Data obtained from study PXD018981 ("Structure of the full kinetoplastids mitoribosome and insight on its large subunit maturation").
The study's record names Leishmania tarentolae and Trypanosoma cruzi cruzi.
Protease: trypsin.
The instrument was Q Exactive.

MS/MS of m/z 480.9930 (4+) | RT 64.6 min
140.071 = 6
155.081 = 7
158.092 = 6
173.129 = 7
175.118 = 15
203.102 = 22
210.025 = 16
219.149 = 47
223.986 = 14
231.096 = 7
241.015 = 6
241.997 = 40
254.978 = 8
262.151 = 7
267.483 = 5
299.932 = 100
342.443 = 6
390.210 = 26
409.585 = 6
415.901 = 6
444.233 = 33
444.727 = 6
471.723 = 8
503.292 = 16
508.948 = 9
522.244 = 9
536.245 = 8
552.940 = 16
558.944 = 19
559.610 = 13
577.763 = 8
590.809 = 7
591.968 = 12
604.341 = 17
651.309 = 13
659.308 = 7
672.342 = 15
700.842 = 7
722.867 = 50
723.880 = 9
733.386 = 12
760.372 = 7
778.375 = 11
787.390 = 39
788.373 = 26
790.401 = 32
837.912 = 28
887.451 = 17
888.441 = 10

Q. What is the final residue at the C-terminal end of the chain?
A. Arginine, R.

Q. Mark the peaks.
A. 155.081 [int(PG)] | 158.092 [y1-NH3] | 175.118 [y1] | 203.102 [int(TE-CO)] | 219.149 [a2] | 231.096 [int(TE)] | 262.151 [y2] | 390.210 [y3] | 444.233 [y8^2] | 503.292 [y4] | 558.944 [y14^3] | 590.809 [y10^2] | 591.968 [y15^3] | 604.341 [y5] | 659.308 [b11^2] | 672.342 [y11^2] | 722.867 [y12^2] | 733.386 [y6] | 778.375 [y13-H2O^2] | 787.390 [y13^2] | 790.401 [y7] | 837.912 [y14^2] | 887.451 [y8]

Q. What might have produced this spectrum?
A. FVTETYRHPGETLQSR (99%)

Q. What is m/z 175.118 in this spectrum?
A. mz=175.118; ion=y1; description=the last residue (R), charge 1+

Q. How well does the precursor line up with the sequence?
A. theoretical_mz=480.9945; error=-3.2 ppm.

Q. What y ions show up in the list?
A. y1, y2, y3, y4, y5, y6, y7, y8, y10, y11, y12, y13, y14 and y15.